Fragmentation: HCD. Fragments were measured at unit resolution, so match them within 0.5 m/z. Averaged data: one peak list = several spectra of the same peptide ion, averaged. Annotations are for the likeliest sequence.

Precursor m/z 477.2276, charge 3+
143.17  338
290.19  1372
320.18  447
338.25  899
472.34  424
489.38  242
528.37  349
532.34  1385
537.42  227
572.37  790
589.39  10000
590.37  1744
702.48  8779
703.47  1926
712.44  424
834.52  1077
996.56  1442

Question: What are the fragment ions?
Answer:
ion	m/z
y2	338.25
y4	532.34
y5	589.39
y6	702.48
y8	996.56
y5-NH3	572.37
y5 iso1	590.37
y6 iso1	703.47

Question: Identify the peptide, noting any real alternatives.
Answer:
* YVGNYMLGGHYR (99%)

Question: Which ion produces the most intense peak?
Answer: m/z 589.39, ion y5, the last 5 residues (GGHYR), charge 1+.

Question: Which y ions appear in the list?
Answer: y2, y4, y5, y6 and y8.

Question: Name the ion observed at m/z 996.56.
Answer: The identity of the m/z 996.56 peak is y8: the last 8 residues (YMLGGHYR), charge 1+.